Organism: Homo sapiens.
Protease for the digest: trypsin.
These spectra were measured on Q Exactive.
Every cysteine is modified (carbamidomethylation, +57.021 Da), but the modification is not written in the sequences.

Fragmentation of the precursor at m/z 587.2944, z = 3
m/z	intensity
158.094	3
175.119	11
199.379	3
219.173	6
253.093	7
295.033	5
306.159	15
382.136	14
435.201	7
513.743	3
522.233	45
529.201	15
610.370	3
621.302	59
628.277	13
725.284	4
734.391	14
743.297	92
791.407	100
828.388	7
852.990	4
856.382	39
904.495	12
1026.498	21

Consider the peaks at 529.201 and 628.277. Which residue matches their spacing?
The difference is 99.076, which corresponds to valine (V), residue mass 99.068.

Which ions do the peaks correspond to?
ion	m/z
y1-NH3	158.09
y1	175.12
b2	253.09
y2	306.16
b3	382.14
y3	435.20
b9²⁺	513.74
y4	522.23
b4	529.20
y5	621.30
b5	628.28
b6-H2O	725.28
y6	734.39
b6	743.30
y7	791.41
a7	828.39
b7	856.38
y8	904.50
b9	1026.50

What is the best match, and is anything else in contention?
DHEFVDILGLVSEMR - 99%